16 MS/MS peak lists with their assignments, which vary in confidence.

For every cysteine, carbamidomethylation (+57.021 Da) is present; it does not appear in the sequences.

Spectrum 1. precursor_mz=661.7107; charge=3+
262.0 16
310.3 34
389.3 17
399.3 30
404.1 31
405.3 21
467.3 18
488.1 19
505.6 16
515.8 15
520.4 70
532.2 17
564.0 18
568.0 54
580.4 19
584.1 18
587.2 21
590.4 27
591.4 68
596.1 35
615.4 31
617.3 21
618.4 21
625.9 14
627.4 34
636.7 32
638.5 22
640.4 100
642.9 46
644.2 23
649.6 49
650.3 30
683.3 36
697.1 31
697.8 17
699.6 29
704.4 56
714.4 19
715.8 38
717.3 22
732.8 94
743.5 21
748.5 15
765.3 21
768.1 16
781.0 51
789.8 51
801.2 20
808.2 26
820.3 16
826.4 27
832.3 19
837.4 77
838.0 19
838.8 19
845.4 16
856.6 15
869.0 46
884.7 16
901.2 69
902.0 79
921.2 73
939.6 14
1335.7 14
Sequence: AAEEKLGPQLEILAPIKY
P(correct): 98%
Mods: none | Formula: C92H151N21O27 | Calculated monoisotopic mass: 1982.1088 Da | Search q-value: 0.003
Peak annotations: y2 (310.3), y4 (520.4), b11 2+ (584.1), y5 (591.4), b12 2+ (640.4), y11 2+ (642.9), b13 2+ (697.1), b7 (699.6), y6 (704.4), b14 2+ (732.8), b15 2+ (781.0), b16 2+ (837.4), y15 2+ (856.6), b17 2+ (902.0), y16 2+ (921.2)

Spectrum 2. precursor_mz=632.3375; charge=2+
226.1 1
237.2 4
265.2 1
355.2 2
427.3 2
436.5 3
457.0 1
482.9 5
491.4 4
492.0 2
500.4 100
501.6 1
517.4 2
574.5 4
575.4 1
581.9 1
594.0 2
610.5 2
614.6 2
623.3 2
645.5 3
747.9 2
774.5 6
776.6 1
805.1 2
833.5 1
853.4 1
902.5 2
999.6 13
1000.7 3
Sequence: no confident match

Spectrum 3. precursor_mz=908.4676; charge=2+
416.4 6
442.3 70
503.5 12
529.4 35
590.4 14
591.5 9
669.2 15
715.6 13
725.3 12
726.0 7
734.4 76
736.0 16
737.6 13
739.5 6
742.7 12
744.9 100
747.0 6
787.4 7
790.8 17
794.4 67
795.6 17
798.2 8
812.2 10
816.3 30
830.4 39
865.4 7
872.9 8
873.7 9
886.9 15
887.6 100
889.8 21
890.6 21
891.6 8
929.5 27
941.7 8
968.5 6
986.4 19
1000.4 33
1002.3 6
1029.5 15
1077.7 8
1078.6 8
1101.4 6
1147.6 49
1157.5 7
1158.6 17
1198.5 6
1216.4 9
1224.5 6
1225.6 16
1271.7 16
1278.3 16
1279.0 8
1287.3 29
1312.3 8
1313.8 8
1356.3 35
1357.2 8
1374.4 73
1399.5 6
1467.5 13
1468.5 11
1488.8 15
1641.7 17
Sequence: IDVPLMFIGDDASPGLR
P(correct): 99%
Mods: none | Formula: C81H130N20O25S | Calculated monoisotopic mass: 1814.9237 Da | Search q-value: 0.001
Peak annotations: y4 (442.3), y5 (529.4), b6 (669.2), y14-H2O 2+ (736.0), y14 2+ (744.9), y15 2+ (794.4), b7-H2O (798.2), b7 (816.3), y8 (830.4), y9 (887.6), b8 (929.5), b9-H2O (968.5), b9 (986.4), y10 (1000.4), b10 (1101.4), y11 (1147.6), b11-H2O (1198.5), b11 (1216.4), y12 (1278.3), b13 (1374.4), y14 (1488.8), b16 (1641.7)

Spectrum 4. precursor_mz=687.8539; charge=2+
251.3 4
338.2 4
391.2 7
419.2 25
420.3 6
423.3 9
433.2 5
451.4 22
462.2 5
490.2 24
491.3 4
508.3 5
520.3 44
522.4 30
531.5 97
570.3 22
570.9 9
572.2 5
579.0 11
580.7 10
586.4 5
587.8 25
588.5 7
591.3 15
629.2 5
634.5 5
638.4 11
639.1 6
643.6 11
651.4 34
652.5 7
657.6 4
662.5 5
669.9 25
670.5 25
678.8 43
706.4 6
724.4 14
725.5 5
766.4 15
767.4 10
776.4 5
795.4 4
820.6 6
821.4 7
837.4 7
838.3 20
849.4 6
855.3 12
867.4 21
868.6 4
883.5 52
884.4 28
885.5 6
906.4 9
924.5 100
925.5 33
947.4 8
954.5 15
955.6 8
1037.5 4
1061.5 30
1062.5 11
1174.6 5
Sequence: VTLHGTDAEIYR
P(correct): 99%
Mods: none | Formula: C60H95N17O20 | Calculated monoisotopic mass: 1373.6939 Da | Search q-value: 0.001
Peak annotations: y2 (338.2), a4 (423.3), y3 or b4 (451.4), b5-H2O (490.2), b5 (508.3), y9-H2O 2+ (522.4), y9 2+ (531.5), y10-H2O 2+ (579.0), y10 2+ (587.8), b6-H2O (591.3), y11 2+ (638.4), y5 (651.4), y5 M+1 (652.5), parent-H2O 2+ (678.8), b7-H2O (706.4), b7 (724.4), b7 M+1 (725.5), y6 (766.4), b8 (795.4), y7-H2O (849.4), y7 (867.4), y7 M+1 (868.6), b9-H2O or y8-H2O (906.4), y8 (924.5), y8 M+1 (925.5), b10 (1037.5), y9 (1061.5), y9 M+1 (1062.5), y10 (1174.6)

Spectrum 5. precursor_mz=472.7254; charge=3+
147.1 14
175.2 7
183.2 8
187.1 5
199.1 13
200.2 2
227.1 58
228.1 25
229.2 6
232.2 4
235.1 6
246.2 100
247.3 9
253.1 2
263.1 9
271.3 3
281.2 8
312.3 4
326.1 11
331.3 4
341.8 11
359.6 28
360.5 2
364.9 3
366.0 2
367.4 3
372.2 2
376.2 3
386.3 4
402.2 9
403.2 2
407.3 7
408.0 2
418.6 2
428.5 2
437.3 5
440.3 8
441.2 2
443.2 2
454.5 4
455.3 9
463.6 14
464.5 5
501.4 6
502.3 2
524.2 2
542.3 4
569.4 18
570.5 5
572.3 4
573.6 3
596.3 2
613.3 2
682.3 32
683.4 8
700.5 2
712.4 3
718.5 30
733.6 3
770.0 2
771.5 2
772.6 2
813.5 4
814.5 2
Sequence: unknown

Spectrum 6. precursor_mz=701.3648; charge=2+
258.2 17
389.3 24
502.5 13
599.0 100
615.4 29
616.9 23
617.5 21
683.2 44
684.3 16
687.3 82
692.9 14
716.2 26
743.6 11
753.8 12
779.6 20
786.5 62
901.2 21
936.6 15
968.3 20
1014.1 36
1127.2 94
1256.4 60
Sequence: unassigned

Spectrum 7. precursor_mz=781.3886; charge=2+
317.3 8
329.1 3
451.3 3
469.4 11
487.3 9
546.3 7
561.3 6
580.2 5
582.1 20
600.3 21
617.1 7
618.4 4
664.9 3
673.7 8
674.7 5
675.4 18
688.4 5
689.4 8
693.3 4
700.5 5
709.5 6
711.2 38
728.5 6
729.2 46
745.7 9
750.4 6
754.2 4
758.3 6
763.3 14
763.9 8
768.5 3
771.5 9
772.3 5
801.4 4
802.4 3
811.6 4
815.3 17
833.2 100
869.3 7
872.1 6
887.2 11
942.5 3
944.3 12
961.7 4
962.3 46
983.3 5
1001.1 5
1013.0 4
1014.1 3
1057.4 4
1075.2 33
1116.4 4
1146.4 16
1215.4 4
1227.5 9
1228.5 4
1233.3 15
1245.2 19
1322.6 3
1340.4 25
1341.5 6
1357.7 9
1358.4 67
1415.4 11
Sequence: no peptide assigned

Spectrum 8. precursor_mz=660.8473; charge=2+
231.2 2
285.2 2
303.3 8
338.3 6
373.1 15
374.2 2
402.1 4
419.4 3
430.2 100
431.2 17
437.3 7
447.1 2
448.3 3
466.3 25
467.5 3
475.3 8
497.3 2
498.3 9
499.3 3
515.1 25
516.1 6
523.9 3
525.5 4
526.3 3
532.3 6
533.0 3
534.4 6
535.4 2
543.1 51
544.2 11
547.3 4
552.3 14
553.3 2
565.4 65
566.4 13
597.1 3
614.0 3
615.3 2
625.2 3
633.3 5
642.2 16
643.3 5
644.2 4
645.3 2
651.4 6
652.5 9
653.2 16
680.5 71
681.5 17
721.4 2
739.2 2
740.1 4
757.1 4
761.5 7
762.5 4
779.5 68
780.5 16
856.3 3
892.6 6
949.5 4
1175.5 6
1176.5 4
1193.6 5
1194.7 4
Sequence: unknown

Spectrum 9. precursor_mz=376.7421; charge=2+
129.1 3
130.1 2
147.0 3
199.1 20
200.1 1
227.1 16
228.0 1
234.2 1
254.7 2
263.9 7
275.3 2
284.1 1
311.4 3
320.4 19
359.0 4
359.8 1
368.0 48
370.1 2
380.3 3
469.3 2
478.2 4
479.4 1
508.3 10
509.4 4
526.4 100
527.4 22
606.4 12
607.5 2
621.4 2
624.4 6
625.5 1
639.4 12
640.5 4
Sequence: ILGGHKK
P(correct): 85%
Mods: none | Formula: C34H61N11O8 | Calculated monoisotopic mass: 751.4705 Da | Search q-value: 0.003
Peak annotations: y1-H2O (129.1), y1 (147.0), a2 (199.1), b2 (227.1), y5 2+ (263.9), y2 (275.3), y6 2+ (320.4), parent-H2O 2+ (368.0), y4 (469.3), b5 (478.2), b5 M+1 (479.4), y5-H2O (508.3), y5 (526.4), y5 M+1 (527.4), b6 (606.4), b6 M+1 (607.5), y6-H2O (621.4), y6 (639.4), y6 M+1 (640.5)

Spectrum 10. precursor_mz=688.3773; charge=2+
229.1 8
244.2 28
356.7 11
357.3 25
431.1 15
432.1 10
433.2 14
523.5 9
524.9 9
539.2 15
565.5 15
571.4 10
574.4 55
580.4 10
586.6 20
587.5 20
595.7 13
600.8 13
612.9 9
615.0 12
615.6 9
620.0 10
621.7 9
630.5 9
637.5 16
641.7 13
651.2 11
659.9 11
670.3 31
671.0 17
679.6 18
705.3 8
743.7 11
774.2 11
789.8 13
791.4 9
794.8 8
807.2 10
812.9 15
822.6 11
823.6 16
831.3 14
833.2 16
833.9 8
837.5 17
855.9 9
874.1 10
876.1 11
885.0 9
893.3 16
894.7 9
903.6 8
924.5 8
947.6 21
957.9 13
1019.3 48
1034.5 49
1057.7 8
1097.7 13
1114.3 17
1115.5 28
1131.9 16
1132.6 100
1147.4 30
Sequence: DILSNFDTLLPK
P(correct): 95%
Mods: none | Formula: C63H102N14O20 | Calculated monoisotopic mass: 1374.7395 Da | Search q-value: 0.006
Peak annotations: b2 (229.1), y2 (244.2), y3 (357.3), y5 (571.4), y10 2+ (574.4), parent-H2O 2+ (679.6), y8 (947.6), b9 (1019.3), y9 (1034.5), b10-NH3 (1115.5), b10 (1132.6), y10 (1147.4)

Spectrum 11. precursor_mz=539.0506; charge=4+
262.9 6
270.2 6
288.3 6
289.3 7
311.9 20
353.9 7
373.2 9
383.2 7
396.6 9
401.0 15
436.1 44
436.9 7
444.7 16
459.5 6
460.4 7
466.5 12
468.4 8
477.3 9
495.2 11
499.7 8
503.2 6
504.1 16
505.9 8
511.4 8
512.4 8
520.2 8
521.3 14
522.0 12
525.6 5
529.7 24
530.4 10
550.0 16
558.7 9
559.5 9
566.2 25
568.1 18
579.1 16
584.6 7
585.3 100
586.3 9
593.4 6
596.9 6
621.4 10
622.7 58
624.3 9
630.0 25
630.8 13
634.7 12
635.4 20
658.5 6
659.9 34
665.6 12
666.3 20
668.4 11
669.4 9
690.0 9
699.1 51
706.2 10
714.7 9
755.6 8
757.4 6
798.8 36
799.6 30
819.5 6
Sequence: ASELGVSLQVAHPLEPHQLK
P(correct): 95%
Mods: none | Formula: C96H157N27O29 | Calculated monoisotopic mass: 2152.1641 Da | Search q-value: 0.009
Peak annotations: b3-H2O (270.2), b3 (288.3), y5 2+ (311.9), b4-H2O (383.2), y9 2+ (550.0), y10 2+ or y16 3+ (585.3), b12 2+ (596.9), y17 3+ (622.7), y12 2+ (699.1), y13 2+ (755.6), b8 (757.4), y14 2+ (798.8)

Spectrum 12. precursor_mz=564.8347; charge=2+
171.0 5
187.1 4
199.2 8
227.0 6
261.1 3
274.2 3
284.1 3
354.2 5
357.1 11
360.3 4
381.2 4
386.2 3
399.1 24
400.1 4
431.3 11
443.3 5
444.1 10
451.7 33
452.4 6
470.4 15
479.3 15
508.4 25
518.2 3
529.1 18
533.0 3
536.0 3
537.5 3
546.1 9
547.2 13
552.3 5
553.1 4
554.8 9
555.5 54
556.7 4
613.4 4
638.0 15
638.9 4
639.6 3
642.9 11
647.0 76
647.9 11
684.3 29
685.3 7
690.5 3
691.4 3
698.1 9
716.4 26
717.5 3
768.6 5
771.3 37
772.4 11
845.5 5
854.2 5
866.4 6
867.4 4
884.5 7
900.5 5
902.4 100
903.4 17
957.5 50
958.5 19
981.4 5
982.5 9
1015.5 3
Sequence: IIGEGIDGVKK
P(correct): 99%
Mods: none | Formula: C50H89N13O16 | Calculated monoisotopic mass: 1127.6550 Da | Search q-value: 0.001
Peak annotations: a2 (199.2), b2 (227.0), b3 (284.1), y4 (431.3), y9 2+ (451.7), b5 (470.4), y10 2+ (508.4), y5 (546.1), parent-H2O 2+ (555.5), y7 (716.4), y7 M+1 (717.5), y8 (845.5), y9-H2O (884.5), y9 (902.4), y9 M+1 (903.4), b10 (982.5), y10 (1015.5)

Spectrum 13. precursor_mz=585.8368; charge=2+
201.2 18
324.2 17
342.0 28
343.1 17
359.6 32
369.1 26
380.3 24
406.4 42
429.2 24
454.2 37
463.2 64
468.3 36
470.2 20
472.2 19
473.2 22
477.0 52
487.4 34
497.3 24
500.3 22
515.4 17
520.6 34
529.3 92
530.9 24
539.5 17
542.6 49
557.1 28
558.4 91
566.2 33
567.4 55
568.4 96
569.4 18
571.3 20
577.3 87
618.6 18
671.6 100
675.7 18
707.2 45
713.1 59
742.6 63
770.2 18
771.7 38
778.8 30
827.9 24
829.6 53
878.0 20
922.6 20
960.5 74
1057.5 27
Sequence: IPMSAIAQALR
P(correct): 99%
Mods: none | Formula: C51H91N15O14S | Calculated monoisotopic mass: 1169.6591 Da | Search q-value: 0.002
Peak annotations: b3-H2O (324.2), y3 (359.6), b4 (429.2), y4 (487.4), b5 (500.3), y10 2+ (529.3), y5 (558.4), parent-H2O 2+ (577.3), y6 (671.6), y7 (742.6), y8 (829.6), y9 (960.5), y10 (1057.5)

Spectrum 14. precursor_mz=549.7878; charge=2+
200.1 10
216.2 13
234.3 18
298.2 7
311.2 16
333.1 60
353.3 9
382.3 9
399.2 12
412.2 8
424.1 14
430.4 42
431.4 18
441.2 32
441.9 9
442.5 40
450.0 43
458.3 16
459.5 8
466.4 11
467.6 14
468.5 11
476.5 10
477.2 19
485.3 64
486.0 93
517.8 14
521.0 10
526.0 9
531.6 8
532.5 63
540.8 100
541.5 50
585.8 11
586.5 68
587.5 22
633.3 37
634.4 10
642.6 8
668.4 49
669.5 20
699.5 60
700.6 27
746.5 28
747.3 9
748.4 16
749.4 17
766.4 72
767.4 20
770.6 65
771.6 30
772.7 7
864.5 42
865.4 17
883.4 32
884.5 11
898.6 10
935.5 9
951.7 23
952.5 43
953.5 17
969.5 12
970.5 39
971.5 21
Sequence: KSHLGNEWK
P(correct): 85%
Mods: none | Formula: C49H75N15O14 | Calculated monoisotopic mass: 1097.5618 Da | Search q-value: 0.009
Peak annotations: b2 (216.2), y2 (333.1), b3 (353.3), y7 2+ (442.5), b4 (466.4), y8 2+ (486.0), parent-H2O 2+ (540.8), y5 (633.3), y5 M+1 (634.4), y6 (746.5), y6 M+1 (747.3), b7-H2O (748.4), b7-NH3 (749.4), b7 (766.4), b7 M+1 (767.4), y7 (883.4), y7 M+1 (884.5), b8-NH3 (935.5), b8 (952.5), b8 M+1 (953.5), y8 (970.5), y8 M+1 (971.5)

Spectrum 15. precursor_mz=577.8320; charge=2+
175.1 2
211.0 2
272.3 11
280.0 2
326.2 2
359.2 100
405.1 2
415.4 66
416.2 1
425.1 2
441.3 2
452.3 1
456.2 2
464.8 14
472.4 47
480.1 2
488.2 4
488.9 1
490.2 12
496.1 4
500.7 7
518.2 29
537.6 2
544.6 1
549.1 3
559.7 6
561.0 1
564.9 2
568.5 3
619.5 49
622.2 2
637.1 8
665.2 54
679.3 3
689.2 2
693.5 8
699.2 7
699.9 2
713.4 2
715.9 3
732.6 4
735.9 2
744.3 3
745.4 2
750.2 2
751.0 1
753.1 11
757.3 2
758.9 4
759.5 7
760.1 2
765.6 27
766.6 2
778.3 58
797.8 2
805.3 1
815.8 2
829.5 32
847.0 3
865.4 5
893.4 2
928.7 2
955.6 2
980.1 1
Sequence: EPVPLFISPR
P(correct): 98%
Mods: none | Formula: C55H87N13O14 | Calculated monoisotopic mass: 1153.6495 Da | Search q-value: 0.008
Peak annotations: y2 (272.3), y3 (359.2), y7 2+ (415.4), y8 2+ (464.8), y4 (472.4), b5-H2O (518.2), y5 (619.5), y6 (732.6), y7 (829.5)

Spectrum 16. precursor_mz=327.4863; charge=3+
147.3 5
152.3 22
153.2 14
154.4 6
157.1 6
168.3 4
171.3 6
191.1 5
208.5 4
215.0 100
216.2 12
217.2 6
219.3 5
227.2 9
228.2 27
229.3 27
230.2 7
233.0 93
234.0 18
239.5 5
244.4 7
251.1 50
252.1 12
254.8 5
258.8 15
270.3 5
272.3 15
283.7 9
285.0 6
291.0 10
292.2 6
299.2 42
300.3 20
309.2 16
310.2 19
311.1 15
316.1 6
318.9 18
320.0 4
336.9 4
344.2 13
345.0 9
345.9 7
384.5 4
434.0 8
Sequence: unknown

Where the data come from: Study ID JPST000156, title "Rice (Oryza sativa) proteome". This sample is of Oryza sativa origin. The peptides come from proteins digested with trypsin. Mass spectrometer: LTQ Orbitrap. Fragment masses are of low resolution, good to about 0.5 m/z.